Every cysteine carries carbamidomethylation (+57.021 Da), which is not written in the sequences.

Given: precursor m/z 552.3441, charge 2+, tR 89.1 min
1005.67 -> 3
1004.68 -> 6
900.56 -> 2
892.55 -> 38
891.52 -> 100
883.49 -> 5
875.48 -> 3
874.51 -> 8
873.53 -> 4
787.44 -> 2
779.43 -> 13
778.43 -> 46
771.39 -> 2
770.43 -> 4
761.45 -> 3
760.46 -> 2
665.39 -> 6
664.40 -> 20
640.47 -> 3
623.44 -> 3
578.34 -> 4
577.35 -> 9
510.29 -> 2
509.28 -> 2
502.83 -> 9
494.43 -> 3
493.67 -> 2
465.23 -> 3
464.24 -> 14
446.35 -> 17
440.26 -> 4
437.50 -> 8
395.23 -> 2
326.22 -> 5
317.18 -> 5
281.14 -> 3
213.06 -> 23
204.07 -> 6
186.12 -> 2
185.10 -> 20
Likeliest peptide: VLLNSLFLGK
Confidence in the match: 0.99
Alternative assignments: -
Modifications: none | Calculated monoisotopic mass: 1102.6750 Da | Mass error: -1.3 ppm | Share of listed intensity explained: 97% | Bonds covered: 8 of 9 | Protein match: Ribonucleoside-diphosphate reductase (nrdE, Q601P3) | Species: Mesomycoplasma hyopneumoniae | Residues the ladder does not order: G9-K10
Annotation: [(185.10, "a2"), (204.07, "y2"), (213.06, "b2"), (317.18, "y3"), (326.22, "b3"), (437.50, "y8-18^2"), (440.26, "b4"), (446.35, "y8^2 or y4-18"), (464.24, "y4"), (465.23, "y4 M+1"), (502.83, "y9^2"), (509.28, "b5-18"), (510.29, "b5-17"), (577.35, "y5"), (578.34, "y5 M+1"), (623.44, "b6-17"), (640.47, "b6"), (664.40, "y6"), (665.39, "y6 M+1"), (760.46, "y7-18"), (761.45, "y7-17"), (770.43, "b7-17"), (771.39, "b7-17 M+1"), (778.43, "y7"), (779.43, "y7 M+1"), (787.44, "b7"), (873.53, "y8-18"), (874.51, "y8-17"), (875.48, "y8-17 M+1"), (883.49, "b8-17"), (891.52, "y8"), (892.55, "y8 M+1"), (900.56, "b8"), (1004.68, "y9"), (1005.67, "y9 M+1")]

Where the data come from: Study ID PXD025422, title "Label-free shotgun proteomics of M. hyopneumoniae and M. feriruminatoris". The study covers Mesomycoplasma hyopneumoniae 232 and Mycoplasma feriruminatoris. Conditions of this sample: strain: 232; material: cells; medium: Hayflick medium without glucose with 0.5% sodium pyruvate; time: 48 h growth. Proteolysis was carried out with trypsin. Fragmentation was carried out by CID, with LTQ Orbitrap Velos as the instrument. Fragment masses are of low resolution, good to about 0.5 m/z.